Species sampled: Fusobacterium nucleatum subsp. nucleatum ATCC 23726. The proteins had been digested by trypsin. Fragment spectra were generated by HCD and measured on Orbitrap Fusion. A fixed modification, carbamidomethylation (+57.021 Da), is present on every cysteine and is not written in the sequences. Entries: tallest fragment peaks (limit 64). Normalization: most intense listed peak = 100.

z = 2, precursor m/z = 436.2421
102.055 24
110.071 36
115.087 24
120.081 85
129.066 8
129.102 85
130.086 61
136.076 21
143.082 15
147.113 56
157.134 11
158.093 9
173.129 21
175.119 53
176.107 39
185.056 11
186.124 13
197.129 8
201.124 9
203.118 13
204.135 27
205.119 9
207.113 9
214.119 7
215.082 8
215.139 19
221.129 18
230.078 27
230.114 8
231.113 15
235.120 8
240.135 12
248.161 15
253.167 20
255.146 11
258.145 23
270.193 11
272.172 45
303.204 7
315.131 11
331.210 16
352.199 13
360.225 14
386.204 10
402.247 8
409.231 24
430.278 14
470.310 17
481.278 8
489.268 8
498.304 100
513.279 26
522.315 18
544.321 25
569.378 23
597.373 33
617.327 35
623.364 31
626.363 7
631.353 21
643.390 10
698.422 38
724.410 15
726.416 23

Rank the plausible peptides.
FTTLHPR 99%

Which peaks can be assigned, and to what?
110.07 imm. H, 120.08 imm. F, 158.09 y1-17, 175.12 y1, 221.13 a2, 231.11 b2-18, 255.15 y2-17, 272.17 y2, 352.20 int(TLH), 409.23 y3, 522.32 y4, 623.36 y5, 724.41 y6

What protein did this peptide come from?
DUF1385 domain-containing protein (HMPREF0397_0943, D5RCK8), residues 182 to 188.